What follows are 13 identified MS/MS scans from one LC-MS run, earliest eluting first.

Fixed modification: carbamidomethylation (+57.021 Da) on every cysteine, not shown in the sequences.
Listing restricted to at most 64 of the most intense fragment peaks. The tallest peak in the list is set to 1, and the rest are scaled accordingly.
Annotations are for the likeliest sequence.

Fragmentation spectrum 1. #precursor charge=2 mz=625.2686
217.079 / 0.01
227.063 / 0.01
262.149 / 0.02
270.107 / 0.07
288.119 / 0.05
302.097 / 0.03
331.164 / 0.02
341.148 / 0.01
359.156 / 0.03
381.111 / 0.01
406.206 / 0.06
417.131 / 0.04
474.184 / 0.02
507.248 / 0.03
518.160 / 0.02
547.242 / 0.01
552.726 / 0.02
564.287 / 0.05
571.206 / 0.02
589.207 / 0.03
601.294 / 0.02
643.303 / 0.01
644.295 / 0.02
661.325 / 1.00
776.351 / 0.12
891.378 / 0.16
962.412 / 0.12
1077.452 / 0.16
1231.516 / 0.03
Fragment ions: 262.149: y2; 406.206: y4; 507.248: y5; 661.325: y7; 331.164: y7^2; 776.351: y8; 891.378: y9; 962.412: y10; 1077.452: y11; 288.119: b3; 359.156: b4; 474.184: b5; 589.207: b6; 547.242: y6-17; 644.295: y7-17; 270.107: b3-18; 341.148: b4-18; 571.206: b6-18; 217.079: internal TD; 302.097: internal DAD
Leading candidate: ATDADDPGTGSSR 99%
Mass error: +0.6 ppm
Explained intensity: 91%

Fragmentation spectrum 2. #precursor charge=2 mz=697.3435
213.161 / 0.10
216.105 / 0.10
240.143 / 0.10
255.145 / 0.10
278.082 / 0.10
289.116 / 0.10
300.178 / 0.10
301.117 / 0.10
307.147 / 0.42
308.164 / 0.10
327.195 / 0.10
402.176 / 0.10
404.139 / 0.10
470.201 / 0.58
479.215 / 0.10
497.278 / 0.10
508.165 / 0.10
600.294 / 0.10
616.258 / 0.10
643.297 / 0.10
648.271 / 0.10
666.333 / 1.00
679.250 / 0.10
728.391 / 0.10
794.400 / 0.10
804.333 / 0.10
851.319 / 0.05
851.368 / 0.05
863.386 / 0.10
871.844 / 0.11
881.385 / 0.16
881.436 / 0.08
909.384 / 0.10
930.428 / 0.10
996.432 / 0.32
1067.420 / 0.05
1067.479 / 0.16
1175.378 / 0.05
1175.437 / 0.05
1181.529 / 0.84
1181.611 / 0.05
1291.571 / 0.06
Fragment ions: 307.147: y2; 470.201: y3; 666.333: y5; 794.400: y6; 996.432: y8; 1067.479: y9; 1181.529: y10; 213.161: b2; 600.294: b6; 301.117: internal NAD
Leading candidate: LVNADSQPVYCK 99%
Mass error: +1.2 ppm
Explained intensity: 55%
Taxon: Oncorhynchus mykiss

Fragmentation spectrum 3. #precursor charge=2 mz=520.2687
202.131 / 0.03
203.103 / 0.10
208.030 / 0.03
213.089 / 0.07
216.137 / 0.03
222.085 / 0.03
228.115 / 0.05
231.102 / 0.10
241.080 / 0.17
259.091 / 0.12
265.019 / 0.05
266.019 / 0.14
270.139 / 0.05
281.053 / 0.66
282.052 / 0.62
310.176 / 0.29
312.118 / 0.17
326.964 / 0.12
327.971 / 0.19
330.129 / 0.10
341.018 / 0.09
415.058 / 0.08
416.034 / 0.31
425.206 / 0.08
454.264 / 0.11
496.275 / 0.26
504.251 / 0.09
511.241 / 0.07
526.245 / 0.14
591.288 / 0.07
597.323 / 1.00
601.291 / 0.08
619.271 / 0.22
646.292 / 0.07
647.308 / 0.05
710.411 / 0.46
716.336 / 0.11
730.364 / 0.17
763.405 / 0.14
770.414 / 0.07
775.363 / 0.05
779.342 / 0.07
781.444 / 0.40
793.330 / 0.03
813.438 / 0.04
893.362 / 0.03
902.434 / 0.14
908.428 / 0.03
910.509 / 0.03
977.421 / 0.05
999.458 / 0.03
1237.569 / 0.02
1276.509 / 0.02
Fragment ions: 310.176: y2; 496.275: y4; 597.323: y5; 710.411: y6; 781.444: y7; 259.091: b2; 330.129: b3; 730.364: b7; 241.080: b2-18; 312.118: b3-18; 425.206: b4-18; 526.245: b5-18
Leading candidate: EEALTSVYK 99%
Mass error: -0.5 ppm
Explained intensity: 43%
Taxon: Oncorhynchus mykiss

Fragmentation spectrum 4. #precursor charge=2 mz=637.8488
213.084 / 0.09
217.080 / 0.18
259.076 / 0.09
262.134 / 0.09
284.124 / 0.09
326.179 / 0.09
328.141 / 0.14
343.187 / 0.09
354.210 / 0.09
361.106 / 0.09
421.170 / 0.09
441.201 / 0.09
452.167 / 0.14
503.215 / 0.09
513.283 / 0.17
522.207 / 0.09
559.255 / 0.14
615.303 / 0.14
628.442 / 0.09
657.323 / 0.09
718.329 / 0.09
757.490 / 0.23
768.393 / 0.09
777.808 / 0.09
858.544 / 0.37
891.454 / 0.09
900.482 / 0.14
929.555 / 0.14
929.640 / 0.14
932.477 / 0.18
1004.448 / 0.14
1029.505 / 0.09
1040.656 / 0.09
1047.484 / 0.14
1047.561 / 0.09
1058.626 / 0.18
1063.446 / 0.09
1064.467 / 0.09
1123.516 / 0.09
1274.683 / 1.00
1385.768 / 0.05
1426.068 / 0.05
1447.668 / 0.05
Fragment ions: 628.442: y5; 757.490: y6; 858.544: y7; 1058.626: y9; 217.080: b2; 1274.683: parent
Leading candidate: SEEATEVLLRK 90%
Mass error: -3.7 ppm
Explained intensity: 35%

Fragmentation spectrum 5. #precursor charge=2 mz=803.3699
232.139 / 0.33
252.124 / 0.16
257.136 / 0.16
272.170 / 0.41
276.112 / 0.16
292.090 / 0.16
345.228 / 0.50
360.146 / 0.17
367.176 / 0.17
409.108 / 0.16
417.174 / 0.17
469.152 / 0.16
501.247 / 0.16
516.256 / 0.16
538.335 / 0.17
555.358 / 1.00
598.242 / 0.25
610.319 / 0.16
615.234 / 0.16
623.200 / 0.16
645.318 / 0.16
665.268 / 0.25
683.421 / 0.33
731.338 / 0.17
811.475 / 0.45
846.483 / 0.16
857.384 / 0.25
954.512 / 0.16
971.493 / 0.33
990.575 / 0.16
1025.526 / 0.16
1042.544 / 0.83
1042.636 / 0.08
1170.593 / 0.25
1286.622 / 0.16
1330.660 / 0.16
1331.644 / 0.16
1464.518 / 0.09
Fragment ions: 232.139: y2; 345.228: y3; 555.358: y5; 683.421: y6; 811.475: y7; 971.493: y8; 1042.544: y9; 1170.593: y10; 1330.660: y11; 731.338: y12^2; 538.335: y5-17; 1025.526: y9-17
Leading candidate: GSMCQACQQPILGR 99%
Mass error: +1.9 ppm
Explained intensity: 50%

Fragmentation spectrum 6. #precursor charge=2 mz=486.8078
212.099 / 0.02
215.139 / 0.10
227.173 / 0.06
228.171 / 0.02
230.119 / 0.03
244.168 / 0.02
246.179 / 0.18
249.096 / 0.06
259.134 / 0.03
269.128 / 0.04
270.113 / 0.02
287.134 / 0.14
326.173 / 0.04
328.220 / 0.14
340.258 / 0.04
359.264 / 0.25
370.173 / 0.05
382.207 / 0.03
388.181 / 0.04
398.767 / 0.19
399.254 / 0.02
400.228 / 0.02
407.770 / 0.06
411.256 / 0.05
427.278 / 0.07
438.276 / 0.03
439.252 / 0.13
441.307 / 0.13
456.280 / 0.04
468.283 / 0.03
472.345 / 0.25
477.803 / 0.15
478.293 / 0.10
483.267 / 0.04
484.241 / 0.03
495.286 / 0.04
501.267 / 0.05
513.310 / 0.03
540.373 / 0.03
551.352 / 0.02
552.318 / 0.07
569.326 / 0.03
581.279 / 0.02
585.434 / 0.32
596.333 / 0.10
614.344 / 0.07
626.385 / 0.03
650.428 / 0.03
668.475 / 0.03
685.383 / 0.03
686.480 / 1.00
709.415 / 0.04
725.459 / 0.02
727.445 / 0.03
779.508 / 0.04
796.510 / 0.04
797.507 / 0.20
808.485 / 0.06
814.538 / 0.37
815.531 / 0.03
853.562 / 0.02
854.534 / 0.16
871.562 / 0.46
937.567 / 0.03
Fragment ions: 246.179: y2; 359.264: y3; 472.345: y4; 585.434: y5; 686.480: y6; 814.538: y7; 407.770: y7^2; 871.562: y8; 287.134: b3; 388.181: b4; 501.267: b5; 614.344: b6; 727.445: b7; 228.171: y2-18; 668.475: y6-18; 797.507: y7-17; 398.767: y7-18^2; 399.254: y7-17^2; 853.562: y8-18; 854.534: y8-17; 427.278: y8-18^2; 269.128: b3-18; 270.113: b3-17; 370.173: b4-18; 484.241: b5-17; 596.333: b6-18; 709.415: b7-18; 808.485: b8-18; 477.803: parent-18^2; 478.293: parent-17^2; 215.139: internal TL; 227.173: internal LI; 328.220: internal TLI; 340.258: internal LII; 441.307: internal TLII; 456.280: internal QTLI
Leading candidate: TGQTLIIVK 99%
Mass error: -0.5 ppm
Explained intensity: 83%

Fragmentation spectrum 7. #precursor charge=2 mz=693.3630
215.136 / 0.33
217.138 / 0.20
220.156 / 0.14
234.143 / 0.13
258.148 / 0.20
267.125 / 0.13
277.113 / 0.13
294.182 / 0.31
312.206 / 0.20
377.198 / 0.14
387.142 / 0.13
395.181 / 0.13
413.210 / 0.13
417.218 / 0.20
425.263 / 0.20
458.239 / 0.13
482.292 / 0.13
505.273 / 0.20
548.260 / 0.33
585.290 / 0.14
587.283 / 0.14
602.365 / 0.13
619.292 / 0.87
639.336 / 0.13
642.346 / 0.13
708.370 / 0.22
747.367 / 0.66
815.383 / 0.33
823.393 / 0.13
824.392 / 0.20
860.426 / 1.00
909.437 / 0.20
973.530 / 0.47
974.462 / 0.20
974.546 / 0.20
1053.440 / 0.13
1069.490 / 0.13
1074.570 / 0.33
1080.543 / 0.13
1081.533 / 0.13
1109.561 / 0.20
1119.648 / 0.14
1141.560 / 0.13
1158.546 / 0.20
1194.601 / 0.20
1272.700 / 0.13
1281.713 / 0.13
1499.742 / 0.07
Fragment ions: 417.218: y3; 548.260: y4; 619.292: y5; 747.367: y6; 860.426: y7; 973.530: y8; 1074.570: y9; 413.210: b4; 1194.601: b11-17
Leading candidate: VDPTLLQAMNQR 99%
Mass error: -1.3 ppm
Explained intensity: 39%

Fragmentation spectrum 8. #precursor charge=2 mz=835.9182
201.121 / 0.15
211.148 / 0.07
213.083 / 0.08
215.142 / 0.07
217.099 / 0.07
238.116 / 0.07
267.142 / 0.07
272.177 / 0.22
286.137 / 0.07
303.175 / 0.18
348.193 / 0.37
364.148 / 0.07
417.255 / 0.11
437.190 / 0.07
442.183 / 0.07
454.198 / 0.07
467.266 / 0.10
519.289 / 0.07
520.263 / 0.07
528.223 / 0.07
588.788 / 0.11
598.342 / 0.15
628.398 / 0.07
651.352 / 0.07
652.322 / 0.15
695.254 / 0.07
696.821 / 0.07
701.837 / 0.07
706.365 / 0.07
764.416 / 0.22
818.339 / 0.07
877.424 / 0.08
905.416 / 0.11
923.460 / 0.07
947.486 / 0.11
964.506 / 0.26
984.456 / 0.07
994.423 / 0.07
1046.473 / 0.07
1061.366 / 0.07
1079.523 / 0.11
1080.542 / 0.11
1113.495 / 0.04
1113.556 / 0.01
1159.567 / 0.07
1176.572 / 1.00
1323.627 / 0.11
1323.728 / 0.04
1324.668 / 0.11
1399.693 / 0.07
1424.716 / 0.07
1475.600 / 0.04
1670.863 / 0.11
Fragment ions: 764.416: y6; 964.506: y8; 1079.523: y9; 1176.572: y10; 588.788: y10^2; 1323.627: y11; 201.121: b2; 348.193: b3; 520.263: y4-17; 947.486: y8-17; 1159.567: y10-17
Leading candidate: SLFFPDEAINQHPR 90%
Mass error: +0.4 ppm
Explained intensity: 42%

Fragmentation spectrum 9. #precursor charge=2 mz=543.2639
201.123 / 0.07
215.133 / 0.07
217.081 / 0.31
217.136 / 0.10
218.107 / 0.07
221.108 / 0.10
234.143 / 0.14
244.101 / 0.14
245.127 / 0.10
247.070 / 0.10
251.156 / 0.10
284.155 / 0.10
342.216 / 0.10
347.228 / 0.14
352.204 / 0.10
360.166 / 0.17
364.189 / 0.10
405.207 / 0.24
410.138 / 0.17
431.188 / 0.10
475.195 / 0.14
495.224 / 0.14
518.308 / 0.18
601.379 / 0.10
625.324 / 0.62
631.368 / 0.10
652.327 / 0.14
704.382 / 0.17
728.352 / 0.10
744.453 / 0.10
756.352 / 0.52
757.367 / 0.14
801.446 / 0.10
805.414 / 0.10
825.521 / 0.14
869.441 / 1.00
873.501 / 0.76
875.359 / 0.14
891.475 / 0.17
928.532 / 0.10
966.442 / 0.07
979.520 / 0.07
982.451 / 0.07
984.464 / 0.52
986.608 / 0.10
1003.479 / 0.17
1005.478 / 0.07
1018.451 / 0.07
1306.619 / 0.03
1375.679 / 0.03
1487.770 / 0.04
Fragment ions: 234.143: y2; 347.228: y3; 625.324: y5; 756.352: y6; 869.441: y7; 984.464: y8; 217.081: b2; 966.442: y8-18; 364.189: internal YLS; 410.138: internal MDY
Leading candidate: TDLMDYLSK 99%
Mass error: +2.0 ppm
Explained intensity: 41%
Taxon: Oncorhynchus mykiss

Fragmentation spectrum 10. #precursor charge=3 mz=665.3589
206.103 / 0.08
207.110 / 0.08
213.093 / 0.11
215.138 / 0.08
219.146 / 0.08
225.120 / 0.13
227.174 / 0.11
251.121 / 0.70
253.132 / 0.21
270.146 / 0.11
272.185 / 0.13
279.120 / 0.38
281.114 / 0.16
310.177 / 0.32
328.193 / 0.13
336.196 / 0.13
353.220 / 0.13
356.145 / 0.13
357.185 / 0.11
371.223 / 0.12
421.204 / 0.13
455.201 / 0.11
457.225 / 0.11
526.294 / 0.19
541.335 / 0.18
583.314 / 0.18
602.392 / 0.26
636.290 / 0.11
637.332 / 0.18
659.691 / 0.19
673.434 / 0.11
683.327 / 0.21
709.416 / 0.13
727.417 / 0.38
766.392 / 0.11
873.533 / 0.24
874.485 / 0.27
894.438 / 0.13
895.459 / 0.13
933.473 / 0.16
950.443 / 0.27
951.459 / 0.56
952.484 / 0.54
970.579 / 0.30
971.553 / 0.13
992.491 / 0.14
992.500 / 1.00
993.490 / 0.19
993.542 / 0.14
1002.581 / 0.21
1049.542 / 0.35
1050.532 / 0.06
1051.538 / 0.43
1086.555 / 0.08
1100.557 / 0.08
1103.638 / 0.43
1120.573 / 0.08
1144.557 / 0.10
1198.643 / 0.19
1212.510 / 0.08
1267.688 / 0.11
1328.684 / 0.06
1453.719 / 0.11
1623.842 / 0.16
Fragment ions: 310.177: y2; 766.392: y6; 992.491: y8; 1120.573: y9; 1453.719: y11; 1623.842: y13; 933.473: y15^2; 371.223: b3; 541.335: b5; 727.417: b6; 874.485: b7; 1002.581: b8; 421.204: y3-18; 353.220: b3-18; 709.416: b6-18; 659.691: parent-17^3; 356.145: internal PEE; 683.327: internal PEEVVE
Leading candidate: KEIGLWFKPEEVVEYK 99%
Mass error: -0.6 ppm
Explained intensity: 25%
Taxon: Oncorhynchus mykiss

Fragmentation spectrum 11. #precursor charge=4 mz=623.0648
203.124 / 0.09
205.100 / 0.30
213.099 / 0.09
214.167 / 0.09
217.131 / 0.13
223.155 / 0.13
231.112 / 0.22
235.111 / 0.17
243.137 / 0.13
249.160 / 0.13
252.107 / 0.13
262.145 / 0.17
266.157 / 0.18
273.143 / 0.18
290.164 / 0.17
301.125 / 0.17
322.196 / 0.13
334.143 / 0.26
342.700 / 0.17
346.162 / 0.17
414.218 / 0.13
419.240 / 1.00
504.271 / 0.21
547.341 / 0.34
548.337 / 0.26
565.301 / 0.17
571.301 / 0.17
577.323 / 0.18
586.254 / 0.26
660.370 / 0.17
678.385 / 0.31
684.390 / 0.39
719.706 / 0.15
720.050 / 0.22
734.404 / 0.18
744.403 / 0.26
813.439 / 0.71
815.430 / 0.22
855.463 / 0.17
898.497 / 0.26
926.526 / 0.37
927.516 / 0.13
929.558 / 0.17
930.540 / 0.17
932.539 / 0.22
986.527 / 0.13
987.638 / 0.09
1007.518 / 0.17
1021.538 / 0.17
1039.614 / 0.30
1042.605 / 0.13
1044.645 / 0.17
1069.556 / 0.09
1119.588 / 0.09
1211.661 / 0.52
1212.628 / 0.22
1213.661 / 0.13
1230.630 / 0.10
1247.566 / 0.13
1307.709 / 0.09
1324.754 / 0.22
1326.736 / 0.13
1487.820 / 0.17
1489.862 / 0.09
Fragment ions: 419.240: y3; 547.341: y4; 684.390: y5; 342.700: y5^2; 813.439: y6; 926.526: y7; 1039.614: y8; 1211.661: y10; 1324.754: y11; 1487.820: y12; 744.403: y12^2; 205.100: b2; 334.143: b3; 1307.709: y11-17; 1069.556: y18-18^2; 414.218: internal IHY
Leading candidate: GFEFDVGIHYIGDLLEHKPFR 90%
Mass error: -9.6 ppm
Explained intensity: 41%

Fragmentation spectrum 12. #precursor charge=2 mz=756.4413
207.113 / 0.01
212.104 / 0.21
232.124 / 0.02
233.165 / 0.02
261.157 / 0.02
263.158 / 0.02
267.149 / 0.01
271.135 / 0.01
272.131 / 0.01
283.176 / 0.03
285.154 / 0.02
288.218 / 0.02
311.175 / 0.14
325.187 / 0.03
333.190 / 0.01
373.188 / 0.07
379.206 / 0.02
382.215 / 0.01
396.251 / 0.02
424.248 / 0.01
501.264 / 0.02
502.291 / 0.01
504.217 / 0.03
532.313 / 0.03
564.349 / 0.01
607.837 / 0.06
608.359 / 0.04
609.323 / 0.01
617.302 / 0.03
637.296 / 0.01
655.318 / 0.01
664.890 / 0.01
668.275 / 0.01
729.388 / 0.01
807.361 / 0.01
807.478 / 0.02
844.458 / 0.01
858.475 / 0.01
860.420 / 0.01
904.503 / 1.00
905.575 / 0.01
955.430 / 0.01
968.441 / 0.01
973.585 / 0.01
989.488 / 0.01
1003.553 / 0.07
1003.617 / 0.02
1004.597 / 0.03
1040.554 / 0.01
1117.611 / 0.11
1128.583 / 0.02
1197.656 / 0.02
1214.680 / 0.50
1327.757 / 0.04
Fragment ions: 904.503: y7; 502.291: y8^2; 1117.611: y9; 1214.680: y10; 607.837: y10^2; 1327.757: y11; 1197.656: y10-17; 212.104: internal PN; 325.187: internal LPN; 373.188: internal PFQ
Leading candidate: ALLPNVPFQMLLR 90%
Mass error: -0.9 ppm
Explained intensity: 68%

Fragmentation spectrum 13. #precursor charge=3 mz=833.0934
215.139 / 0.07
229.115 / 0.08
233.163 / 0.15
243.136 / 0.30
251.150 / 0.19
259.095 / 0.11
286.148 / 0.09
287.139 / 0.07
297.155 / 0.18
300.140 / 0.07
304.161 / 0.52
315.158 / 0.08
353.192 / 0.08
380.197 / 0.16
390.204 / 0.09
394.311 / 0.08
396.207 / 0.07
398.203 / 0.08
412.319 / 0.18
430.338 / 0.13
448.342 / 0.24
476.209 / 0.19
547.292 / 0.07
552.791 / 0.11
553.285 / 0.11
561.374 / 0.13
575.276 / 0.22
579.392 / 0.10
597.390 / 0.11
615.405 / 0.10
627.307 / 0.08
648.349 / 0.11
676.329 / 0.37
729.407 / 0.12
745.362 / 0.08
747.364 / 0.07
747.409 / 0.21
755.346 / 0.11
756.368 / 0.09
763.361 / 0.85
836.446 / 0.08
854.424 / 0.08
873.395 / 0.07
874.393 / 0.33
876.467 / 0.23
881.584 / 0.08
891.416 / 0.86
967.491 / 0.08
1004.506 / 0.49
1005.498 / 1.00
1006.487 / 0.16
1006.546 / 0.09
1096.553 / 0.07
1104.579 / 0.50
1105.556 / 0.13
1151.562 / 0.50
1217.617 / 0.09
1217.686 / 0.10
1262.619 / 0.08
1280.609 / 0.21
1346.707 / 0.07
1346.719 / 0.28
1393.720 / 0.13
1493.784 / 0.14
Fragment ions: 304.161: y2; 476.209: y4; 575.276: y5; 676.329: y6; 763.361: y7; 891.416: y8; 1004.506: y9; 1151.562: y10; 1280.609: y11; 1393.720: y12; 251.150: b2; 547.292: b5; 648.349: b6; 747.409: b7; 876.467: b8; 1005.498: b9; 1104.579: b10; 552.791: b10^2; 1346.707: b12; 1493.784: b13; 286.148: y2-18; 287.139: y2-17; 745.362: y7-18; 873.395: y8-18; 874.393: y8-17; 1262.619: y11-18; 967.491: y17-17^2; 729.407: b7-18; 215.139: internal LE-28; 243.136: internal LE; 259.095: internal EE; 297.155: internal PAQ; 390.204: internal LEF; 398.203: internal PAQT
Leading candidate: IHPAQTVEEVLEFIQSTVGDER 99%
Mass error: +3.5 ppm
Explained intensity: 72%
Taxon: Oncorhynchus mykiss

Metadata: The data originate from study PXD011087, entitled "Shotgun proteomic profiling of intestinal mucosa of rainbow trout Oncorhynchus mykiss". The sample was obtained from Oncorhynchus mykiss. Proteolytic enzyme: trypsin. The mass spectrometer was TripleTOF 5600.